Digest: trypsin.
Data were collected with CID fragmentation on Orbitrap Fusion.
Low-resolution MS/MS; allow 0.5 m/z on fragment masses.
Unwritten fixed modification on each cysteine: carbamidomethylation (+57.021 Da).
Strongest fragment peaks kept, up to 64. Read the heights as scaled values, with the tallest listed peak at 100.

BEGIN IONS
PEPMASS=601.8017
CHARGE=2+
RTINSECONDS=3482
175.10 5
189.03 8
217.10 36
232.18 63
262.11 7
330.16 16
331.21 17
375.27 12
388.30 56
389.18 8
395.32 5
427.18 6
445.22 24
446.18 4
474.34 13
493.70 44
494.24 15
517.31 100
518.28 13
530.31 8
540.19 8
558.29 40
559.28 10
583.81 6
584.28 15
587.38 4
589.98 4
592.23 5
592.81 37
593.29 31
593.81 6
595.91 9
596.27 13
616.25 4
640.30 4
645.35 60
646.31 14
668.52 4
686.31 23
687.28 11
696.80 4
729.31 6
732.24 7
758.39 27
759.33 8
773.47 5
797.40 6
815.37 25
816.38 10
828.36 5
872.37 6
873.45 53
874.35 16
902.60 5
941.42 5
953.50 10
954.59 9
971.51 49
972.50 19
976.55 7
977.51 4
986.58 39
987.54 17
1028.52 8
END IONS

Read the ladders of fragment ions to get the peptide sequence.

The 2+ precursor at m/z 601.8017 corresponds to a neutral mass of 1201.589 Da.

Take water plus a proton (19.018) as the start and read the y series from the C-terminus:
y1 175.10: +156.08 = R
y2 232.18: +57.08 = G
y3 331.21: +99.03 = V
y4 388.30: +57.09 = G
y5 517.31: +129.01 = E
y6 645.35: +128.04 = K/Q
y7 758.39: +113.04 = L/I
y8 873.45: +115.06 = D
y9 986.58: +113.13 = L/I
Remainder from the last y ion to MH+: 216.02 = maybe D + T, or E + S; order not shown

The b series is read from the N-terminus and starts from a proton (1.007):
b2 217.10: +216.09 = maybe D + T, or E + S; order not shown
b3 330.16: +113.06 = L/I
b4 445.22: +115.06 = D
b5 558.29: +113.07 = L/I
b6 686.31: +128.02 = K/Q
b7 815.37: +129.06 = E
b8 872.37: +57.00 = G
b9 971.51: +99.14 = V
b10 1028.52: +57.01 = G
Interval from the last b ion to the full peptide (MH+ less H2O): 156.07 = R

The steps fix (216.09 Da)LDL(K/Q)EGVGR, where a mass stands for residues that they leave open. L stands for leucine or isoleucine, which have the same mass.

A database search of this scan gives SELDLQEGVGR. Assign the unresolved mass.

216.09 Da is SE, whose residues add up to 216.075.
The whole peptide comes to 1201.594 Da, against 1201.589 measured.

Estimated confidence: 0.99
Fragment annotation: 175.10 -> y1, 232.18 -> y2, 331.21 -> y3, 388.30 -> y4, 517.31 -> y5, 645.35 -> y6, 758.39 -> y7, 873.45 -> y8, 986.58 -> y9, 493.70 -> y9^2, 217.10 -> b2, 330.16 -> b3, 445.22 -> b4, 558.29 -> b5, 686.31 -> b6, 815.37 -> b7, 872.37 -> b8, 971.51 -> b9, 1028.52 -> b10, 427.18 -> b4-18, 540.19 -> b5-18, 797.40 -> b7-18, 953.50 -> b9-18, 189.03 -> a2, 530.31 -> a5, 592.81 -> precursor-18^2, 389.18 -> y4 M+1, 446.18 -> b4 M+1, 518.28 -> y5 M+1, 559.28 -> b5 M+1, 646.31 -> y6 M+1, 687.28 -> b6 M+1, 759.33 -> y7 M+1, 816.38 -> b7 M+1, 874.35 -> y8 M+1, 972.50 -> b9 M+1, 987.54 -> y9 M+1